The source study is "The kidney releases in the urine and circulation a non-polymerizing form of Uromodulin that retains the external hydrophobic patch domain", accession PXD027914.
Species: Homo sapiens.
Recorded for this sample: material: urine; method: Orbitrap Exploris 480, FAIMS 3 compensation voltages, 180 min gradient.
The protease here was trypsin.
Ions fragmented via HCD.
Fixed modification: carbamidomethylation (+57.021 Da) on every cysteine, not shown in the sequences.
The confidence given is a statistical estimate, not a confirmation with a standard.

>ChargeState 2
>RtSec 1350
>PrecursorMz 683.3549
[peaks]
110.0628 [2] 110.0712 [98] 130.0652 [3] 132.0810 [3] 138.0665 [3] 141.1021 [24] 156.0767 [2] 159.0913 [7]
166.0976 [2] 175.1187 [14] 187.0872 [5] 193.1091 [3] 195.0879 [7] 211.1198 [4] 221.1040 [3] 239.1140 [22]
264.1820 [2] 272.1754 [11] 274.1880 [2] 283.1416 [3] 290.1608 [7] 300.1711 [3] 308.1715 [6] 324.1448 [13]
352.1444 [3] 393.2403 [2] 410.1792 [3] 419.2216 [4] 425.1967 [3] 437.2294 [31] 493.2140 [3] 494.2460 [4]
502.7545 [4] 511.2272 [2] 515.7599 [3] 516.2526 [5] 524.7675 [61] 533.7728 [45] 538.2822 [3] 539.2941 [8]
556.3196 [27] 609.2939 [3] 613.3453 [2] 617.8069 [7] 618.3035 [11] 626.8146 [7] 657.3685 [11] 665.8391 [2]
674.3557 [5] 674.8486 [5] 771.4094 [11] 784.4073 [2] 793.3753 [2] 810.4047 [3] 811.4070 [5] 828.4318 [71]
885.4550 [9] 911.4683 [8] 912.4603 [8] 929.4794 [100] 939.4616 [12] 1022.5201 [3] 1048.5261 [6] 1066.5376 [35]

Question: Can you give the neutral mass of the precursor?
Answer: Using (m/z − 1.00728) × 2, the mass is 1364.695 Da.

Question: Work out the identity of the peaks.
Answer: 110.0712: H immonium, 159.0913: W immonium, 175.1187: y1, 211.1198: internal-HT-CO, 221.1040: internal-HT-H2O, 239.1140: internal-HT, 272.1754: a2, 274.1880: y2, 283.1416: internal-PGQ, 300.1711: b2, 324.1448: internal-WH, 410.1792: internal-HTGN, 419.2216: b3-H2O, 437.2294: b3, 524.7675: y10-H2O++, 533.7728: y10++, 538.2822: b4, 539.2941: y5-NH3, 556.3196: y5, 617.8069: y11-H2O++, 618.3035: y11-NH3++, 626.8146: y11++, 657.3685: y6, 674.3557: precursor-H2O++, 771.4094: y7, 811.4070: y8-NH3, 828.4318: y8, 911.4683: y9-H2O, 912.4603: y9-NH3, 929.4794: y9, 1048.5261: y10-H2O, 1066.5376: y10

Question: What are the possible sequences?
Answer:
#1 LWHTGNTPGQVR (prob. 0.99)

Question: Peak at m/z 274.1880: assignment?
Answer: m/z 274.1880 is y2: the last 2 residues (VR), charge 1+.

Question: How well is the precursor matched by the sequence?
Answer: Computed m/z 683.3547, giving +0.2 ppm error.

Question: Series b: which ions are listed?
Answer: b2, b3 and b4.